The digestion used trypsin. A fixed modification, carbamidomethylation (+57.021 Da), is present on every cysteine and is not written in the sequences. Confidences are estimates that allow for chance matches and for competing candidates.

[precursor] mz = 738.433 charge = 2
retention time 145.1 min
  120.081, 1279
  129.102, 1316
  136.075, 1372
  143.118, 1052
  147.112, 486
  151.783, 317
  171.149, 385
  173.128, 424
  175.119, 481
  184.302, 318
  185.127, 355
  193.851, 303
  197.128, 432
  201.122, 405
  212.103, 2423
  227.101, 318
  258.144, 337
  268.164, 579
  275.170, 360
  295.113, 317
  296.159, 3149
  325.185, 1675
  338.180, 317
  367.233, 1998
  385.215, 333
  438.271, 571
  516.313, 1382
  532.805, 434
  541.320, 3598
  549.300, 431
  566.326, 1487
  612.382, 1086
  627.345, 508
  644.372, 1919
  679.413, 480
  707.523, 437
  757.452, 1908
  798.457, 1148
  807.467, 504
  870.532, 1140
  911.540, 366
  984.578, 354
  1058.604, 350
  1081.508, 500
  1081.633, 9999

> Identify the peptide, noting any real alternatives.
(pyro)-QIAVPNLLQLQQK, secure

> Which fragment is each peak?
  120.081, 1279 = unassigned
  129.102, 1316 = y1-H2O
  136.075, 1372 = unassigned
  143.118, 1052 = unassigned
  147.112, 486 = y1
  151.783, 317 = unassigned
  171.149, 385 = unassigned
  173.128, 424 = unassigned
  175.119, 481 = unassigned
  184.302, 318 = unassigned
  185.127, 355 = internal IA
  193.851, 303 = unassigned
  197.128, 432 = a2
  201.122, 405 = unassigned
  212.103, 2423 = internal PN
  227.101, 318 = unassigned
  258.144, 337 = y2-NH3
  268.164, 579 = a3
  275.170, 360 = y2
  295.113, 317 = unassigned
  296.159, 3149 = b3
  325.185, 1675 = internal PNL
  338.180, 317 = unassigned
  367.233, 1998 = unassigned
  385.215, 333 = y3-H2O
  438.271, 571 = internal PNLL
  516.313, 1382 = y4
  532.805, 434 = y9-NH3(2+)
  541.320, 3598 = y9(2+)
  549.300, 431 = unassigned
  566.326, 1487 = internal PNLLQ
  612.382, 1086 = unassigned
  627.345, 508 = y5-NH3
  644.372, 1919 = y5
  679.413, 480 = internal PNLLQL
  707.523, 437 = unassigned
  757.452, 1908 = y6
  798.457, 1148 = unassigned
  807.467, 504 = unassigned
  870.532, 1140 = y7
  911.540, 366 = unassigned
  984.578, 354 = y8
  1058.604, 350 = unassigned
  1081.508, 500 = unassigned
  1081.633, 9999 = y9